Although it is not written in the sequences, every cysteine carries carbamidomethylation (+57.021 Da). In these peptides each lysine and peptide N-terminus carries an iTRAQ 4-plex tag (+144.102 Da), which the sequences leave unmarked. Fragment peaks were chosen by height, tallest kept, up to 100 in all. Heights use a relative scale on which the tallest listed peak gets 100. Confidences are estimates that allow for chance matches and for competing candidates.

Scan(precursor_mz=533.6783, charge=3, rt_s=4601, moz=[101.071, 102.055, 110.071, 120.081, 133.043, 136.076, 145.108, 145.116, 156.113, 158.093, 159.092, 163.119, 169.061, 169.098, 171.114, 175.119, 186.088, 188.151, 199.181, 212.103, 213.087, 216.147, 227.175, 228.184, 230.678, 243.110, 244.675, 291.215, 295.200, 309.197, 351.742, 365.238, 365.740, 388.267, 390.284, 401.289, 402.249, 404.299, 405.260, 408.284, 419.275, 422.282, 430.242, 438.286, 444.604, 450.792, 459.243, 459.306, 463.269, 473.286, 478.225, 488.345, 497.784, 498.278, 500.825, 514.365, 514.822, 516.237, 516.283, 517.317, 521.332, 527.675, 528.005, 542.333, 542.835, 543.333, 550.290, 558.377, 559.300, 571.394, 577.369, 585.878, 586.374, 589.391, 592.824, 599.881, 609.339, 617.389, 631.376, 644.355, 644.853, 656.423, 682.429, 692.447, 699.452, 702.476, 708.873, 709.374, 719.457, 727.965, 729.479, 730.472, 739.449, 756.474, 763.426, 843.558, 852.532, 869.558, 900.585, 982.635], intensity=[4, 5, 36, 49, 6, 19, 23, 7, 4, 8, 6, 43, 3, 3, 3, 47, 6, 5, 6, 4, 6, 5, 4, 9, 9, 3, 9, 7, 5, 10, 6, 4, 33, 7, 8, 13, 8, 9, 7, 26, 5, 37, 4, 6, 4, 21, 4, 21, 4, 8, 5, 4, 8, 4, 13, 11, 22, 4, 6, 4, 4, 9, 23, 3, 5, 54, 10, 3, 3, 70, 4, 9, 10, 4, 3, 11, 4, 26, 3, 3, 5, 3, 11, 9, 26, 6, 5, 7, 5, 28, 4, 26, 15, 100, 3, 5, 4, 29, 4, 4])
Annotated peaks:
175.12 → y1
401.29 → y3
571.39 → y5
699.45 → y6
756.47 → y7
869.56 → y8
982.64 → y9
692.45 → y11++
216.15 → b1
488.35 → b2
244.68 → b2++
617.39 → b3
309.20 → b3++
730.47 → b4
365.74 → b4++
843.56 → b5
422.28 → b5++
900.59 → b6
450.79 → b6++
514.82 → b7++
543.33 → b8++
599.88 → b9++
656.42 → b10++
158.09 → y1-NH3
682.43 → y6-NH3
739.45 → y7-NH3
852.53 → y8-NH3
188.15 → a1
589.39 → a3
702.48 → a4
527.68 → precursor-H2O+++
528.01 → precursor-NH3+++
171.11 → int(LG)
186.09 → int(GQ)
199.18 → int(LL-CO)
227.18 → int(LL)
243.11 → int(GQG)
402.25 → int(KE)
101.07 → Q immonium
102.06 → E immonium
145.11 → cleaved tag
Possible identities:
1. AKELLGQGLLLR (99%)
Modified residues: only the fixed ones; Elemental formula: C67[13C]6H131N19[15N]2O18; Mass error: +0.5 ppm; Explained intensity: 58%; Cleavages seen: 11 of 11; Order taken from the database: none

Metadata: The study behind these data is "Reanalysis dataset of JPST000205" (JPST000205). The sample was prepared from Homo sapiens. iTRAQ 4-plex labelled peptides from HCT116 clones, SCX fractionation, reversed-phase LC-MS/MS on LTQ Orbitrap Velos with HCD (and CID) fragmentation. Recorded for this sample: strain: HCT116; material: cells; health: colorectal cancer; itraq mix: metastatic clone (116, 117) vs non-metastatic parent clone (114, 115). Protein cleavage by trypsin. Acquisition was done on LTQ Orbitrap Velos.